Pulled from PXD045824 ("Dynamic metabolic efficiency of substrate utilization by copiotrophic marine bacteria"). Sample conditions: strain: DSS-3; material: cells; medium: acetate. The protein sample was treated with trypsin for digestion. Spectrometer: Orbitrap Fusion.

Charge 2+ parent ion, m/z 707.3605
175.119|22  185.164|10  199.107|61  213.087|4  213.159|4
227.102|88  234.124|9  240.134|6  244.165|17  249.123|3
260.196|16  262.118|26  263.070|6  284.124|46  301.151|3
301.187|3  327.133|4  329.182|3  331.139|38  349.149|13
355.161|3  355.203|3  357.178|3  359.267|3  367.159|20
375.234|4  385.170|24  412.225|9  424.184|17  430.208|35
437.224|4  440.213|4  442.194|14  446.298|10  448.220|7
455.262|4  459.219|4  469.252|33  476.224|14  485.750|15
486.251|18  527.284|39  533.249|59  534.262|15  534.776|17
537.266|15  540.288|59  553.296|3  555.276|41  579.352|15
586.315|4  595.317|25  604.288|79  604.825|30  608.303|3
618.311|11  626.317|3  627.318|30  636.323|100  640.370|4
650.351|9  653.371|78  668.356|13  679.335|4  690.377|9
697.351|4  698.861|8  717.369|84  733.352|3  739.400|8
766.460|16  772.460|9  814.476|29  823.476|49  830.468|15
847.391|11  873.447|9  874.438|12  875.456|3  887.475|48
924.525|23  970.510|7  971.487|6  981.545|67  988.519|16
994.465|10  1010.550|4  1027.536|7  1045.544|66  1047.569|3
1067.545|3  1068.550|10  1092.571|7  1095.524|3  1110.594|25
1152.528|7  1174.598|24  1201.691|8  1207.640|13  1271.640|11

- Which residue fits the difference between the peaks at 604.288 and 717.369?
  The step is 113.081; leucine or isoleucine (L/I) has residue mass 113.084 and matches it.

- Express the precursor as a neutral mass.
  Using (m/z − 1.00728) × 2, the mass is 1412.706 Da.

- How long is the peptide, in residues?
  It contains 15 residues.

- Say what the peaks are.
  175.119 -> y1, 476.224 -> y4, 533.249 -> y5, 604.288 -> y6, 717.369 -> y7, 887.475 -> y9, 988.519 -> y10, 1045.544 -> y11, 1271.640 -> y13, 636.323 -> y13++, 240.134 -> b3, 697.351 -> b8, 1092.571 -> b13, 469.252 -> y5-CH4SO, 540.288 -> y6-CH4SO, 653.371 -> y7-CH4SO, 766.460 -> y8-CH4SO, 823.476 -> y9-CH4SO, 924.525 -> y10-CH4SO, 970.510 -> y10-H2O, 971.487 -> y10-NH3, 486.251 -> y10-NH3++, 981.545 -> y11-CH4SO, 1027.536 -> y11-H2O, 1110.594 -> y12-CH4SO, 1207.640 -> y13-CH4SO, 627.318 -> y13-H2O++, 679.335 -> b8-H2O, 284.124 -> int. PEG, 329.182 -> int. GTGI, 355.161 -> int. APEG, 385.170 -> int. PEGT, 442.194 -> int. PEGTG, 555.276 -> int. PEGTGI

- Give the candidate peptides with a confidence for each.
  AAPEGTGIIAGGPM(ox)R [0.99]

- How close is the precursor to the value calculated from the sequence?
  m/z (calc) = 707.3614; error = -1.2 ppm.

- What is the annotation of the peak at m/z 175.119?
  For m/z 175.119, the assignment is y1: the last residue (R), charge 1+.